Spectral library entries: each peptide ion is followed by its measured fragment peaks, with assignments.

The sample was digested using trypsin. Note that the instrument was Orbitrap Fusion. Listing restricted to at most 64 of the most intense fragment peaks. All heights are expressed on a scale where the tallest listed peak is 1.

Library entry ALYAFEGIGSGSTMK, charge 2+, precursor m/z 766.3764
- 120.081   0.23 = Imm-F
- 129.102   0.06 = y1-H2O
- 131.730   0.02
- 136.076   1.00 = Imm-Y
- 145.097   0.04
- 146.459   0.02
- 147.113   0.13 = y1
- 151.211   0.02
- 155.299   0.02
- 157.133   0.31 = a2
- 169.809   0.02
- 173.092   0.02
- 180.381   0.02
- 181.097   0.03
- 185.128   0.29 = b2
- 187.071   0.03 = int(EG)
- 191.117   0.05 = int(AF-CO)
- 195.525   0.02
- 201.123   0.02
- 207.112   0.17 = int(YA-CO)
- 212.197   0.02
- 219.112   0.06 = int(AF)
- 228.097   0.03
- 235.107   0.15 = int(YA)
- 240.356   0.03
- 249.121   0.03 = int(FE-CO)
- 249.676   0.03
- 259.143   0.03
- 277.117   0.05 = int(FE)
- 278.153   0.05 = y2
- 290.148   0.03
- 303.169   0.15
- 334.139   0.06 = int(FEG)
- 337.153   0.04
- 348.190   0.28 = b3
- 376.185   0.03
- 379.200   0.14 = y3
- 405.178   0.04 = int(AFEG)
- 419.188   0.03
- 419.226   0.09 = b4
- 466.232   0.06 = y4
- 472.896   0.03
- 487.289   0.03
- 490.266   0.03
- 523.255   0.19 = y5
- 610.286   0.17 = y6
- 649.297   0.06 = y7-H2O
- 667.307   0.73 = y7
- 718.769   0.03
- 780.389   0.12 = y8
- 819.389   0.03
- 837.410   0.54 = y9
- 875.335   0.03
- 901.495   0.04
- 948.444   0.18 = y10-H2O
- 966.453   0.31 = y10
- 1026.584   0.04
- 1077.481   0.03
- 1113.522   0.26 = y11
- 1184.562   0.12 = y12
- 1347.625   0.03 = y13
Confidence: confident, 99%

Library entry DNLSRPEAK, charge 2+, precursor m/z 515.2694
- 129.102   0.36 = y1-H2O
- 130.086   0.20 = y1-NH3
- 143.045   0.04
- 147.113   0.31 = y1
- 185.056   0.20
- 195.040   0.07
- 200.139   0.15 = y2-H2O
- 201.123   0.04 = y2-NH3
- 202.082   0.14 = a2
- 212.066   0.15 = b2-H2O
- 213.050   0.12 = b2-NH3
- 218.150   0.61 = y2
- 227.102   0.04 = int(PE)
- 230.077   0.87 = b2
- 298.139   0.07 = int(PEA)
- 315.166   0.03 = a3
- 329.182   0.03 = y3-H2O
- 343.161   0.07 = b3
- 344.192   0.03 = y6++
- 357.225   0.03 = int(LSR)
- 400.735   0.17 = y7++
- 413.167   0.03 = b4-NH3
- 426.235   0.03 = y4-H2O
- 444.245   0.17 = y4
- 449.243   0.08 = y8-NH3++
- 457.756   0.26 = y8++
- 463.241   0.10
- 470.236   0.03 = int(SRPE)
- 497.753   0.05
- 498.246   0.04
- 506.265   0.07 = precursor-H2O++
- 506.757   0.29 = precursor-NH3++
- 541.273   0.05
- 559.283   0.11
- 569.268   0.06 = b5-NH3
- 583.319   0.10 = y5-NH3
- 586.294   0.17 = b5
- 600.346   0.13 = y5
- 654.358   0.05
- 669.368   0.15 = y6-H2O
- 670.355   0.09 = y6-NH3
- 672.367   0.06
- 683.348   0.04 = b6
- 687.378   1.00 = y6
- 697.362   0.12
- 767.364   0.04
- 768.401   0.05
- 772.430   0.06
- 782.450   0.08 = y7-H2O
- 783.443   0.04 = y7-NH3
- 784.394   0.16 = a7
- 786.411   0.03
- 794.382   0.03 = b7-H2O
- 795.363   0.18 = b7-NH3
- 800.463   0.51 = y7
- 810.445   0.03
- 812.390   0.71 = b7
- 838.405   0.03
- 855.432   0.13 = a8
- 866.400   0.08 = b8-NH3
- 883.427   0.22 = b8
- 900.445   0.03
- 901.439   0.09
- 925.474   0.16
Confidence: confident, 99%

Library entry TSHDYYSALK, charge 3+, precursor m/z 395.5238
- 120.081   0.05
- 127.086   0.03
- 129.102   0.22 = y1-H2O
- 130.086   0.19 = y1-NH3
- 131.081   0.06 = int(SA-CO)
- 136.076   1.00 = Imm-Y
- 143.118   0.04
- 147.113   0.34 = y1
- 152.081   0.02
- 157.133   0.05
- 159.076   0.06 = int(SA)
- 167.092   0.02
- 175.119   0.07
- 181.108   0.02
- 197.103   0.03 = int(SH-CO)
- 208.072   0.03
- 209.128   0.02
- 212.085   0.02 = b4-H2O++
- 225.098   0.16 = int(SH)
- 233.092   0.03 = int(YS-H2O)
- 235.083   0.03
- 242.186   0.03 = y2-H2O
- 243.170   0.02 = y2-NH3
- 251.102   0.05 = int(YS)
- 253.093   0.20 = int(HD)
- 260.196   0.18 = y2
- 279.618   0.02
- 280.110   0.02
- 288.203   0.02
- 288.623   0.04
- 290.124   0.02
- 304.129   0.05
- 308.135   0.03 = b3-H2O
- 322.114   0.04 = int(SHD-H2O)
- 326.145   0.05 = b3
- 331.234   0.09 = y3
- 340.125   0.14 = int(SHD)
- 347.645   0.04
- 359.240   0.02
- 369.188   0.02
- 370.154   0.03
- 398.145   0.03
- 405.151   0.02
- 407.229   0.02
- 416.155   0.02 = int(HDY)
- 418.266   0.26 = y4
- 423.161   0.10 = b4-H2O
- 441.172   0.25 = b4
- 475.193   0.03
- 503.189   0.03 = int(SHDY)
- 513.173   0.02
- 515.188   0.03
- 519.317   0.02
- 531.185   0.02
- 540.291   0.02
- 558.231   0.02
- 559.214   0.04
- 576.240   0.06 = a5
- 581.330   0.03 = y5
- 586.226   0.04 = b5-H2O
- 604.237   0.06 = b5
- 636.275   0.03
- 735.276   0.02
- 859.419   0.02 = y7
Confidence: confident, 99%

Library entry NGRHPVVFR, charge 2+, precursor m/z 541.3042
- 120.081   0.08 = Imm-F
- 157.108   0.04 = y1-H2O
- 158.092   0.08 = y1-NH3
- 169.133   0.06 = int(PV-CO)
- 172.071   0.03 = b2
- 173.554   0.05
- 175.119   0.44 = y1
- 190.097   0.06
- 197.128   0.09 = int(PV)
- 217.108   0.04
- 219.150   0.05 = int(VF-CO)
- 235.118   0.04 = int(HP)
- 247.144   0.04 = int(VF)
- 281.647   0.05 = b5++
- 294.119   0.03
- 296.197   0.06 = int(PVV)
- 300.176   0.05 = a3
- 305.161   0.13 = y2-NH3
- 308.668   0.04
- 309.191   0.03 = y5++
- 311.146   0.10 = b3-NH3
- 316.176   0.03
- 317.182   0.34
- 322.187   0.08 = y2
- 328.172   0.33 = b3
- 331.179   0.19 = b6++
- 366.716   0.03
- 368.716   0.06
- 377.721   0.04 = y6++
- 380.713   0.07 = b7++
- 403.183   0.04
- 404.228   0.06 = y3-NH3
- 420.209   0.06
- 421.255   0.07 = y3
- 431.178   0.04
- 437.237   0.06 = a4
- 447.258   0.03 = y7-NH3++
- 448.205   0.10 = b4-NH3
- 465.231   0.19 = b4
- 475.769   0.04 = y8-NH3++
- 480.762   0.05
- 515.273   0.04
- 520.324   0.05 = y4
- 523.785   0.06
- 524.277   0.11
- 532.298   0.08 = precursor-H2O++
- 532.791   0.41 = precursor-NH3++
- 600.349   0.06 = y5-NH3
- 617.376   1.00 = y5
- 633.357   0.09 = a6
- 644.327   0.04 = b6-NH3
- 661.352   0.13 = b6
- 715.395   0.03
- 719.396   0.03
- 732.427   0.13 = a7
- 736.425   0.04
- 737.408   0.04 = y6-NH3
- 743.394   0.05 = b7-NH3
- 754.435   0.49 = y6
- 760.421   0.15 = b7
- 879.494   0.19 = a8
- 907.489   0.08 = b8
- 924.518   0.07
- 925.501   0.05
Confidence: confident, 99%